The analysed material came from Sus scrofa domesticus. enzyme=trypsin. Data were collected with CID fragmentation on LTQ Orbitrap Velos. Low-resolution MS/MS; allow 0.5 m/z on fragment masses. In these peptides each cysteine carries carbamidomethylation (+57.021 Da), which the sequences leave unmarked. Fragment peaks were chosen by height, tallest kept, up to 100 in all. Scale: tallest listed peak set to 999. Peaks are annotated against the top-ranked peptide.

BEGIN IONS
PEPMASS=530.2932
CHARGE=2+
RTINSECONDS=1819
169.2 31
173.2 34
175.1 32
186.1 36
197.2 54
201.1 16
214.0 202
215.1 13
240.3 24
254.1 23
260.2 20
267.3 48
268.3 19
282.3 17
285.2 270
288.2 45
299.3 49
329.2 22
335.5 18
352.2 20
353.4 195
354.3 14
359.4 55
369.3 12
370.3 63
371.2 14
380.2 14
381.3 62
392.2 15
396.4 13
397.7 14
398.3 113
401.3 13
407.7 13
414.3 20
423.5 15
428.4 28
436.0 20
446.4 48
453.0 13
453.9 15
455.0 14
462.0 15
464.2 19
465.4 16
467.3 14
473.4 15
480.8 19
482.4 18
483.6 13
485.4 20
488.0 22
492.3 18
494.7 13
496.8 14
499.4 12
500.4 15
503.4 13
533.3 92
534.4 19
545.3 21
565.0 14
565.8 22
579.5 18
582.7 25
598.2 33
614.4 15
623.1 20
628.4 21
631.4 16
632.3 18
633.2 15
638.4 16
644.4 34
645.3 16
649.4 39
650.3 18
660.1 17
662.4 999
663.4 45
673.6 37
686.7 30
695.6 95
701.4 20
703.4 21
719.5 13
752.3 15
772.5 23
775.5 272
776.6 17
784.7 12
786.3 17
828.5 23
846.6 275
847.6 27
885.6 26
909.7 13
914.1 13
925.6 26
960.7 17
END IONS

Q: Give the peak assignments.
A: 175.1 is y1 +R; 288.2 is y2 +I; 359.4 is y3 +A; 446.4 is y4 +S; 533.3 is y5 +S; 662.4 is y6 +E; 775.5 is y7 +I; 846.6 is y8 +A; 214.0 is b2 +VN; 285.2 is b3 +A; 398.3 is b4 +I; 772.5 is b8; 885.6 is b9 +I; 644.4 is y6-H2O; 828.5 is y8-H2O; 197.2 is b2-NH3; 381.3 is b4-NH3; 186.1 is a2; 370.3 is a4; 534.4 is y5 iso1; 645.3 is y6-H2O iso1; 663.4 is y6 iso1; 776.6 is y7 iso1; 847.6 is y8 iso1

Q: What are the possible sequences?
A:
1. VNAIESSAIR (confidence 99%)

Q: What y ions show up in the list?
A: y1, y2, y3, y4, y5, y6, y7 and y8.

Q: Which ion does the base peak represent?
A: The peak at m/z 662.4 is y6: the last 6 residues (ESSAIR), charge 1+.

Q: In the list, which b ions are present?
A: b2, b3, b4, b8 and b9.

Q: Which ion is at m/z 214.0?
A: That peak, m/z 214.0, is b2: the first 2 residues (VN), charge 1+.